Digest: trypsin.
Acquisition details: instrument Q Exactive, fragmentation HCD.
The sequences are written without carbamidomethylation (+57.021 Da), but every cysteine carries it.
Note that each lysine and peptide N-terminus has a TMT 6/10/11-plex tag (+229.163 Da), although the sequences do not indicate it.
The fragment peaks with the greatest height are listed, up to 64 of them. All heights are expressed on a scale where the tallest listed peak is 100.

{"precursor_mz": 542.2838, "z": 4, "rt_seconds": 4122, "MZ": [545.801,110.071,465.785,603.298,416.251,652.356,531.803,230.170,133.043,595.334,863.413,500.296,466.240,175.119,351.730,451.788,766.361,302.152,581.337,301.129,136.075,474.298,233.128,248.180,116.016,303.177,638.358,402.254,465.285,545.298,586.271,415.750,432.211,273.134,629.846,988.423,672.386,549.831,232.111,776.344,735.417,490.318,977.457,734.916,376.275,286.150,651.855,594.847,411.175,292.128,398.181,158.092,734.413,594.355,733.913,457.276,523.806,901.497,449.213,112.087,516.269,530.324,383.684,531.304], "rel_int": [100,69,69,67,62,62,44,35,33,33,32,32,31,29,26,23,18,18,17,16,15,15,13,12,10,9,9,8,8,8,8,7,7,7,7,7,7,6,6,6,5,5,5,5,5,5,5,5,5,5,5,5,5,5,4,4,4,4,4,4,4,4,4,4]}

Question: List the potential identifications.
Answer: KDEVCVNPYHYQR 99%

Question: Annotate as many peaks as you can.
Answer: 110.071 [immonium H], 112.087 [immonium R-NH3], 133.043 [immonium C(cam)], 136.075 [immonium Y], 158.092 [y1-NH3], 175.119 [y1], 230.170 [whole tag], 273.134 [YH-CO internal], 286.150 [y2-NH3], 292.128 [YQ internal], 301.129 [YH internal], 302.152 [y4(2+)], 303.177 [y2], 351.730 [b2(2+)], 383.684 [y5(2+)], 398.181 [PYH internal], 416.251 [b3(2+)], 432.211 [y6(2+)], 449.213 [y3-NH3], 457.276 [b4-NH3(2+)], 465.785 [b4(2+)], 466.240 [y3], 545.801 [b5(2+)], 586.271 [y4-NH3], 595.334 [b6(2+)], 603.298 [y4], 652.356 [b7(2+)], 766.361 [y5], 863.413 [y6], 977.457 [y7]

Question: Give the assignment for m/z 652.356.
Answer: You are looking at b7(2+) at m/z 652.356, which corresponds to the first 7 residues (KDEVCVN), charge 2+.

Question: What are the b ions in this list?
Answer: b2, b3, b4, b5, b6 and b7.

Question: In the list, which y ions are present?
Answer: y1, y2, y3, y4, y5, y6 and y7.

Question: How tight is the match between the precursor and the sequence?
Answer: Taking 542.2846 as the calculated m/z, the error equals -1.5 ppm.